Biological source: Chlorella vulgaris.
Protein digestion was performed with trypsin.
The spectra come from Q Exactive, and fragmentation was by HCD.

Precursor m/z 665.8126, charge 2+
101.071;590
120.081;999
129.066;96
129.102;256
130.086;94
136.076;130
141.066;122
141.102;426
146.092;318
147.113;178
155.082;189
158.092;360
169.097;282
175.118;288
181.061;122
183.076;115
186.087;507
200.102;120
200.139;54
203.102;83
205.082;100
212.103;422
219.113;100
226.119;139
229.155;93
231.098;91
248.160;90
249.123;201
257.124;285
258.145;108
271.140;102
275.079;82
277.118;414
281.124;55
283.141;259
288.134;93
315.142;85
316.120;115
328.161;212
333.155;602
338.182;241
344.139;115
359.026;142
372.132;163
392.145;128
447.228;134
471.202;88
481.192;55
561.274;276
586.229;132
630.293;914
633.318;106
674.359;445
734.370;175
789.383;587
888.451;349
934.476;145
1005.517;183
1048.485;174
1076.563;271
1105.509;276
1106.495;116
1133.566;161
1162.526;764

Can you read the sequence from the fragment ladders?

Precursor m/z 665.8126 at 2+ works out to 1329.611 Da neutral mass.

y series from the C-terminal end, starting value H2O + H+ (19.018):
y1 175.118: +156.100 = R
y 447.228: +272.110 = a gap of unknown composition
y 561.274: +114.046 = N
y 674.359: +113.085 = L/I
y 789.383: +115.024 = D
y 888.451: +99.068 = V
y 1048.485: +160.034 = C(+57.02)
y 1105.509: +57.024 = G
y 1162.526: +57.017 = G
Step from the final y ion to the whole peptide (MH+): 168.09 = a gap that fits A + P (order open)

Stepping through the b ions from the N-terminus, beginning from a proton (1.007):
b2 169.097: +168.090 = a gap that fits A + P (order open)
b3 226.119: +57.022 = G
b4 283.141: +57.022 = G

Combined: {168.090}GGC[+57.0215]VDLN{272.110}R. These steps give only the mass of each gap. L is written for L/I.

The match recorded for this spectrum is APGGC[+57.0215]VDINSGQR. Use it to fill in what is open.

AP accounts for the 168.090 gap (calc. 168.090).
SGQ accounts for the 272.110 gap (calc. 272.112).
Peptide mass: 1329.610 Da (calculated).

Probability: 0.99
What each peak is: imm Q 101.071 | a2 141.102 | y1-NH3 158.092 | b2 169.097 | y1 175.118 | internal PGG 212.103 | b3 226.119 | internal GGC[+57.0215] 275.079 | b4 283.141 | internal PGGC[+57.0215] 372.132 | y4 447.228 | internal PGGC[+57.0215]V 471.202 | y5 561.274 | internal PGGC[+57.0215]VD 586.229 | y12++ 630.293 | y6 674.359 | y7 789.383 | y8 888.451 | y9 1048.485 | y10 1105.509 | y11 1162.526